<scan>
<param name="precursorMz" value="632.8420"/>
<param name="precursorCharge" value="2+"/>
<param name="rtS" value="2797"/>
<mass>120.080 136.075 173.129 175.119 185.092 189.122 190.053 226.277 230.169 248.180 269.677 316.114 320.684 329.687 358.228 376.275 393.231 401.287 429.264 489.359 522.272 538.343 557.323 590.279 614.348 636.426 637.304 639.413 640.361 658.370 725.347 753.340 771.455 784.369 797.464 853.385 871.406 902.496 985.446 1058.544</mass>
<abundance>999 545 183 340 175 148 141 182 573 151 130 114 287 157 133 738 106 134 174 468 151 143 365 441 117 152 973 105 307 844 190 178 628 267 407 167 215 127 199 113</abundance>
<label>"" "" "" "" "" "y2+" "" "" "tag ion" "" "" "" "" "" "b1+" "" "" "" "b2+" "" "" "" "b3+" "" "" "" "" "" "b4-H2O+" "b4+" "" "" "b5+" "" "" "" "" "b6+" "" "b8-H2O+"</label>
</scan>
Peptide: (tmt)-QAQTLMSSLG - 0.99
Precursor mass error: -0.1 ppm | Intensity explained: 29% | Bonds covered: 7 of 9 | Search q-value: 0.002 | Organism: Homo sapiens

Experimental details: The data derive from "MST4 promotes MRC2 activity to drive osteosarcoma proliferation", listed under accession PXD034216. This one is from Homo sapiens. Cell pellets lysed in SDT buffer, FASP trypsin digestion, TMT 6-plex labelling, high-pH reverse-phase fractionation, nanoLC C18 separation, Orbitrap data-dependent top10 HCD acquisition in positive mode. The sample: strain: SaOS-2; material: osteosarcoma cells; tmt mix: MST4 overexpression and empty vector control, three replicates each. Proteolysis: trypsin. Fragmentation was carried out by HCD, with Orbitrap Fusion as the instrument.